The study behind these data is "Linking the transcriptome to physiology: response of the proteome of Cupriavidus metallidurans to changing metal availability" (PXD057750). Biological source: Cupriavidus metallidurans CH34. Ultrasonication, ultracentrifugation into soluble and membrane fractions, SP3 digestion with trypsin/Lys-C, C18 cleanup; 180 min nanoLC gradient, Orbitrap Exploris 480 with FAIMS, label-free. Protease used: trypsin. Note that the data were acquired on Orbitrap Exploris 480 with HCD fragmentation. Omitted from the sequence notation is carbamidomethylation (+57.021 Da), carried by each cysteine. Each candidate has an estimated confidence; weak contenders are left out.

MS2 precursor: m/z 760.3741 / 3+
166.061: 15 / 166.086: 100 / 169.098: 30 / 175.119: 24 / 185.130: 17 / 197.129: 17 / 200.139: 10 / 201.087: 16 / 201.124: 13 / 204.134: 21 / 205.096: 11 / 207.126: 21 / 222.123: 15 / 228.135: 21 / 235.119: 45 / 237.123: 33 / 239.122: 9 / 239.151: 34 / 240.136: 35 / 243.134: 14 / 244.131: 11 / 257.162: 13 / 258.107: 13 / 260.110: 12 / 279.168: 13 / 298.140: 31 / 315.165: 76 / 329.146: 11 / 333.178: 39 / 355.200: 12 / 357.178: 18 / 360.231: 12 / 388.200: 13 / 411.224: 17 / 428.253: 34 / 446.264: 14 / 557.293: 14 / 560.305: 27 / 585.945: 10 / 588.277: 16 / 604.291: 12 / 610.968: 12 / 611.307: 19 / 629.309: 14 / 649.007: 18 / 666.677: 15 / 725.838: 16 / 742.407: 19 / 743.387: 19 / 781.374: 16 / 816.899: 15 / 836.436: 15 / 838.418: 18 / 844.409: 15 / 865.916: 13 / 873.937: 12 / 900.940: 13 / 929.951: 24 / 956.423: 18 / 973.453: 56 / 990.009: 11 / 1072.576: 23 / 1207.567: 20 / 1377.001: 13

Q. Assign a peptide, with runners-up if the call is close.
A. KQMAEQGAEPHPEKPAELAAF
Conf.: secure, 99%

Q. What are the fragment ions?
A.
166.086 y1
237.123 y2
239.151 b2-H2O
240.136 b2-NH3
257.162 b2
298.140 internal AEP
329.146 internal AEQ
355.200 internal PEK
388.200 b3
411.224 internal PAEL
588.277 b5
604.291 b11++
781.374 b14++
844.409 b8
929.951 b17++
956.423 b9-NH3
973.453 b9
1072.576 y10
1207.567 b11

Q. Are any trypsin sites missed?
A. Yes, 1: after K1.

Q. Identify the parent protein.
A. Extra-cytoplasmic Solute Receptor (bug, Q1LH33), residues 294 to 314.

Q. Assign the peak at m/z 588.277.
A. Assignment for m/z 588.277: b5, i.e. the first 5 residues (KQMAE), charge 1+.